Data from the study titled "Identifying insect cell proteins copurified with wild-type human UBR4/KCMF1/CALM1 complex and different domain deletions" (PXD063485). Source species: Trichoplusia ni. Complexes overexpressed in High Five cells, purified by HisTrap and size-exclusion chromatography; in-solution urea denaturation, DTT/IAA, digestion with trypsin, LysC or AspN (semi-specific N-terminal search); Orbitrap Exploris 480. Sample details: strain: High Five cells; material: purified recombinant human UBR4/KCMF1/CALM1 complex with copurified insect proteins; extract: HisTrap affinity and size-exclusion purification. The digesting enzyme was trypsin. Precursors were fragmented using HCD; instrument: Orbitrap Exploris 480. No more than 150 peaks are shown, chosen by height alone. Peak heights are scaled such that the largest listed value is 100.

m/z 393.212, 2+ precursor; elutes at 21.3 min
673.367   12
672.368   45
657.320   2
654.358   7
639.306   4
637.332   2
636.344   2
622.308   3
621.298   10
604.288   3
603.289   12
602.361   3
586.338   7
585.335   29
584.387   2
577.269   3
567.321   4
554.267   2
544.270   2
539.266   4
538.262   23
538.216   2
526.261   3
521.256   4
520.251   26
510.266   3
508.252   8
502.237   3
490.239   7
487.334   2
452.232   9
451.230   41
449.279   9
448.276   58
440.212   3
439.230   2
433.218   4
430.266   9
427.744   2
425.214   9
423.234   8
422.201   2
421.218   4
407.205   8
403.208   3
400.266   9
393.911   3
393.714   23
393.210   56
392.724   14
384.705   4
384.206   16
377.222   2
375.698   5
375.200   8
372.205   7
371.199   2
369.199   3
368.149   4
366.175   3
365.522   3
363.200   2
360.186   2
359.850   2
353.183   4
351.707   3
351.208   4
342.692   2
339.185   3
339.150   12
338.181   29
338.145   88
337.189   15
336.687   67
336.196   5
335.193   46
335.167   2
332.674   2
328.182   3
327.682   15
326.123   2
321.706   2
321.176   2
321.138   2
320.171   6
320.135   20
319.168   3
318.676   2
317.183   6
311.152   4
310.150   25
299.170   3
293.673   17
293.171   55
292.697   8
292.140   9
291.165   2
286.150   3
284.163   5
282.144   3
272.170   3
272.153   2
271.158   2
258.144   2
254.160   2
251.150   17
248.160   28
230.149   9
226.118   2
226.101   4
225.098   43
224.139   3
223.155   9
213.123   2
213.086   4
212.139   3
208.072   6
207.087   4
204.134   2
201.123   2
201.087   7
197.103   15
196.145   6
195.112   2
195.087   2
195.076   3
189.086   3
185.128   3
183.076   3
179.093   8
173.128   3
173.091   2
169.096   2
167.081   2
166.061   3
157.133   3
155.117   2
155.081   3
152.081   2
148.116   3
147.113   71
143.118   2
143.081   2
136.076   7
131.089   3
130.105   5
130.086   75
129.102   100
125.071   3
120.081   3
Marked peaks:
  147.113 y1
  248.160 y2
  335.193 y3
  448.276 y4
  585.335 y5
  293.171 y5(2+)
  672.368 y6
  336.687 y6(2+)
  201.087 b2
  338.145 b3
  451.230 b4
  226.118 b4(2+)
  538.262 b5
  639.306 b6
  129.102 y1-H2O
  130.086 y1-NH3
  230.149 y2-H2O
  317.183 y3-H2O
  430.266 y4-H2O
  567.321 y5-H2O
  284.163 y5-H2O(2+)
  654.358 y6-H2O
  327.682 y6-H2O(2+)
  183.076 b2-H2O
  320.135 b3-H2O
  433.218 b4-H2O
  520.251 b5-H2O
  621.298 b6-H2O
  173.091 a2
  310.150 a3
  423.234 a4
  510.266 a5
  384.206 precursor-H2O(2+)
  393.210 precursor(2+)
  173.128 internal-LS-CO
  189.086 internal-ST
  197.103 internal-SH-CO
  201.123 internal-LS
  207.087 internal-SH-H2O
  223.155 internal-HL-CO
  225.098 internal-SH
  251.150 internal-HL
  320.171 internal-SHL-H2O
  338.181 internal-SHL
  425.214 internal-SHLS
  439.230 internal-HLST
  130.105 y1-H2O iso1
  131.089 y1-NH3 iso1
  148.116 y1 iso1
  226.101 internal-SH iso1
  293.673 y5(2+) iso1
  311.152 a3 iso1
  321.138 b3-H2O iso1
  321.176 internal-SHL-H2O iso1
  328.182 y6-H2O(2+) iso1
  336.196 y3 iso1
  337.189 y6(2+) iso1
  339.150 b3 iso1
  339.185 internal-SHL iso1
  384.705 precursor-H2O(2+) iso1
  393.714 precursor(2+) iso1
  449.279 y4 iso1
  452.232 b4 iso1
  521.256 b5-H2O iso1
  539.266 b5 iso1
  586.338 y5 iso1
  673.367 y6 iso1
Candidates, best first: {"(ac)-ASHLSTK": 0.99}
Matched intensity: 81%; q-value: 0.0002; Source protein: Mediator of RNA polymerase II transcription subunit 4 (LOC113496803, A0A7E5VUE4); Position in protein: 2-8; Taxon: Trichoplusia ni; Measured neutral mass: 784.409 Da; Residues the ladder does not order: none